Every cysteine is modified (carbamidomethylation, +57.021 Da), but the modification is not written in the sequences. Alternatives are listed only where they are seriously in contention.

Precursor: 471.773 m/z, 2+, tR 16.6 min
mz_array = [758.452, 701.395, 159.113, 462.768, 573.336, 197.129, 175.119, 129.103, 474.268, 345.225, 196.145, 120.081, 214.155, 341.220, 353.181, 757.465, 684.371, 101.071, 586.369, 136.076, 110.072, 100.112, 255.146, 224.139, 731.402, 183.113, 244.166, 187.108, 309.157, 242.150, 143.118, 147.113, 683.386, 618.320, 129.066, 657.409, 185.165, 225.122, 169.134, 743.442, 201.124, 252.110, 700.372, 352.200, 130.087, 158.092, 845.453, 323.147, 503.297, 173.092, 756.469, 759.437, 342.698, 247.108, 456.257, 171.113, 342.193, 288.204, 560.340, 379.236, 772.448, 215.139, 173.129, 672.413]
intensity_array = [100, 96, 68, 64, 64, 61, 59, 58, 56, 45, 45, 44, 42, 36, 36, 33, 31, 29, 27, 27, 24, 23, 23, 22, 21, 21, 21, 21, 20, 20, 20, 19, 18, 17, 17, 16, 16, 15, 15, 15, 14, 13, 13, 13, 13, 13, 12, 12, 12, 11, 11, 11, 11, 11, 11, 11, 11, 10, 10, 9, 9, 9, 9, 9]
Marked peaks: 701.395: y6, 462.768: prec-H2O(2+), 573.336: y5, 175.119: y1, 474.268: y4, 345.225: y3, 214.155: a2, 341.220: internal IQV, 353.181: b3-NH3, 684.371: y6-NH3, 101.071: a1, 224.139: b2-H2O, 242.150: b2, 683.386: y6-H2O, 225.122: b2-NH3, 352.200: b3-H2O, 158.092: y1-NH3, 456.257: y4-H2O, 342.193: y6-H2O(2+), 288.204: y2
Possible peptides:
1. QIQVEGLR (confidence 99%)
Modified residues: none
Formula: C40H71N13O13
Monoisotopic mass: 941.5294 Da
Bonds covered: 6 of 7
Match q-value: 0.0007
Protein: RNA polymerase sigma factor RpoS (rpoS, O51804)
Protein positions: 305-312
Taxon: Vibrio cholerae
Measured neutral mass: 941.531 Da

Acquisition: Sample organism: Vibrio cholerae O1 biovar El Tor str. N16961. Experimental condition: strain: N16961; material: membrane fraction; fraction: gel band 10. Cleaved with trypsin. MS used: Orbitrap Fusion Lumos.